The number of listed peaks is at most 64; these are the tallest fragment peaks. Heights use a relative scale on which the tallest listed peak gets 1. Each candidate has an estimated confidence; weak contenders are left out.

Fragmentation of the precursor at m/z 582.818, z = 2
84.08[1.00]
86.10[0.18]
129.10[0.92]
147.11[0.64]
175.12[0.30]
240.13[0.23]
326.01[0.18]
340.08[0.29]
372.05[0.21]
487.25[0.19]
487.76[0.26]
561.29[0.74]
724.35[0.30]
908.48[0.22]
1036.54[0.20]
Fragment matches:
* 147.11 = y1 +K
* 561.29 = y5
* 724.35 = y6 +Y
* 908.48 = y8 +AI
* 1036.54 = y9 +Q
* 129.10 = y1-H2O
* 240.13 = b2-NH3
* 84.08 = imm(K-NH3)
* 86.10 = imm(L/I)
Peptide: KQAIYPTSEK (99%)
Chemical formula: C52H85N13O17
Species: Pseudomonas aeruginosa
Observed mass: 1163.621 Da

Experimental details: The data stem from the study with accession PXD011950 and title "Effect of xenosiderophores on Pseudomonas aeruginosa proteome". The sample originates from Pseudomonas aeruginosa PAO1. Sample conditions: strain: PAO1; material: cell lysate; medium: iron-starvation medium. For digestion, trypsin was used. Analysis was carried out on Q Exactive.